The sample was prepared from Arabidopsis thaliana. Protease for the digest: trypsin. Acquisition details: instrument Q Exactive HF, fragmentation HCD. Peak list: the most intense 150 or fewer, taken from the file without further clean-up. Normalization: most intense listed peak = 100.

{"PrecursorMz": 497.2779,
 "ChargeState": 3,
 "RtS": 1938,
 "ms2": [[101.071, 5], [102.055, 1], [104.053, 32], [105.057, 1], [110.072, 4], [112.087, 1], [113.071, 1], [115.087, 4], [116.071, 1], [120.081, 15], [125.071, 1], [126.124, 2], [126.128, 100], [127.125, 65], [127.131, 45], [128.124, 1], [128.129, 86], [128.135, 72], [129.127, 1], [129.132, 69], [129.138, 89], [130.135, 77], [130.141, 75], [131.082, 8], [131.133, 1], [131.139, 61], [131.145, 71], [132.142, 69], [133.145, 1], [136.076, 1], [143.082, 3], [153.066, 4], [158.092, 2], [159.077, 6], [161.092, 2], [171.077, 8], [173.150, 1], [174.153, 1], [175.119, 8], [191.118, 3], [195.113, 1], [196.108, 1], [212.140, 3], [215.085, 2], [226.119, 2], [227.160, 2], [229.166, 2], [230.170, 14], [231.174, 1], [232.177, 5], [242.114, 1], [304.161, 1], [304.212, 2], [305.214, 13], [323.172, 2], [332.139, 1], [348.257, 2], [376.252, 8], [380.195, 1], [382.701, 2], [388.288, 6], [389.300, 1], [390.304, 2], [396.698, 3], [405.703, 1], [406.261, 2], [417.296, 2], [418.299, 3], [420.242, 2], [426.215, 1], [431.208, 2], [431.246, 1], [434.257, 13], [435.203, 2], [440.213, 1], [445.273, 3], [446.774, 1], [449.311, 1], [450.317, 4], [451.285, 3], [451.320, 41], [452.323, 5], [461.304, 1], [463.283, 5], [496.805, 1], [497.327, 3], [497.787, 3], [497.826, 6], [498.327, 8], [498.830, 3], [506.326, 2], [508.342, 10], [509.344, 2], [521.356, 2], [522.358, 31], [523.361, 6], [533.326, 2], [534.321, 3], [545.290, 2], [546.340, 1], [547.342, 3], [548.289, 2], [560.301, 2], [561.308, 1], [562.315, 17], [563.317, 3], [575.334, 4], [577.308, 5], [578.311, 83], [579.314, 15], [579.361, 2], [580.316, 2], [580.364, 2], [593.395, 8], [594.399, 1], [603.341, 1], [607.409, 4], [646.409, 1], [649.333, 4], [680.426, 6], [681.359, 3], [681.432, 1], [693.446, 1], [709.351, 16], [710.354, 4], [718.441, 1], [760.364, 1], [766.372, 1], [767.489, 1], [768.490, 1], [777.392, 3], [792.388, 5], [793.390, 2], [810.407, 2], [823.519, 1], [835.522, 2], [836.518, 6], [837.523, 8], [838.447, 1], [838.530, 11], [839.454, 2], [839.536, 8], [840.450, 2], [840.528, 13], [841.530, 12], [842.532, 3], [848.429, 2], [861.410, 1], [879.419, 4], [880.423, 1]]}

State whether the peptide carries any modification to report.
Yes, it carries a TMTpro tag on the N-terminus and a TMTpro tag on K9.

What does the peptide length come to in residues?
9 residues in total.

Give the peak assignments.
104.053: M immonium, 105.057: M immonium M+1, 115.087: int. AA-CO, 126.124: reporter ion, 126.128: reporter ion, 127.125: reporter ion, 127.131: reporter ion, 128.124: reporter ion, 128.129: reporter ion, 128.135: reporter ion, 129.127: reporter ion, 129.132: reporter ion, 129.138: reporter ion, 130.135: reporter ion, 130.141: reporter ion, 131.082: int. SA-CO, 131.133: reporter ion, 131.139: reporter ion, 131.145: reporter ion, 132.142: reporter ion, 133.145: reporter ion, 143.082: int. AA, 159.077: int. SA, 305.214: whole tag, 348.257: a1, 376.252: b1, 445.273: b2-H2O, 451.320: y1, 452.323: y1 M+1, 463.283: b2, 522.358: y2, 523.361: y2 M+1, 560.301: b3-H2O, 561.308: b3-H2O M+1, 578.311: b3, 579.314: b3 M+1, 580.316: b3 M+2, 593.395: y3, 594.399: y3 M+1, 680.426: y4, 681.359: a4, 681.432: y4 M+1, 709.351: b4, 710.354: b4 M+1, 792.388: b5-H2O, 793.390: b5-H2O M+1, 879.419: b6-H2O, 880.423: b6-H2O M+1

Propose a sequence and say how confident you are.
[+304.2071]-ASDMTSAAK[+304.2071] - secure, 99%

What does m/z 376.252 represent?
m/z 376.252 is b1: the first residue (A), charge 1+.

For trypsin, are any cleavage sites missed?
Zero.

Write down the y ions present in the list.
y1, y2, y3 and y4.